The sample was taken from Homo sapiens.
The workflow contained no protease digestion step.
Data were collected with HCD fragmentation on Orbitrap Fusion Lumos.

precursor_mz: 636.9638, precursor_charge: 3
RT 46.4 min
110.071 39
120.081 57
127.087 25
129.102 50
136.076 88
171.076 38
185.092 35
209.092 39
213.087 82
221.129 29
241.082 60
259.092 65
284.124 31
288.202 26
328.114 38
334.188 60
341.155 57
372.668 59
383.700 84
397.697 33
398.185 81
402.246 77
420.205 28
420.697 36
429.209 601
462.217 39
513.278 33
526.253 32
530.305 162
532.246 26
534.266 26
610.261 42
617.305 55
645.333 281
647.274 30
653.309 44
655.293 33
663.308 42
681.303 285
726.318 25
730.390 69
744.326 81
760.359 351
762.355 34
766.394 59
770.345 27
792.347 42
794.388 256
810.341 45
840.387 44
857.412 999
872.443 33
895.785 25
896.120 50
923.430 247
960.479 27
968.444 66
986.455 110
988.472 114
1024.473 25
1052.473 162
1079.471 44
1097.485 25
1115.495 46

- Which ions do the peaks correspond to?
  y7 = 857.41, y7^2 = 429.21, y6 = 760.36, b6 = 681.30, y5 = 645.33, b7 = 794.39, b8 = 923.43, y4 = 530.31, b9 = 1052.47, b9-CH4SO = 988.47, y8 = 986.46, internal PD = 213.09, b3 = 398.19, y3 = 402.25, b7-CH4SO = 730.39, y8-H2O = 968.44, internal EE = 259.09, b3-CH4SO = 334.19, internal EE-H2O = 241.08, a7 = 766.39, b6^2 = 341.16, b6-CH4SO = 617.31, y9 = 1115.50, a6 = 653.31, y7-NH3 = 840.39, b5 = 610.26, b8^2 = 462.22, immonium H = 110.07, internal PDD = 328.11, y7-NH3^2 = 420.70, internal PD-CO = 185.09, b7^2 = 397.70, internal PDALEE = 655.29, y4-NH3 = 513.28, internal PDALE = 526.25, internal PDA = 284.12, y7-H2O^2 = 420.21, y2 = 288.20, y9-H2O = 1097.49, internal PDDQNR = 726.32, a9 = 1024.47

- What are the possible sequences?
  LM[Oxidation]HPDALEEPDDQNRI - 99%

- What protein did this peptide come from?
  Low affinity immunoglobulin gamma Fc region receptor II-b (FCGR2B, P31994), residues 295 to 310.

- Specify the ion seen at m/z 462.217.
  m/z 462.217 is assigned as b8^2, that is, the first 8 residues (LMHPDALE), charge 2+.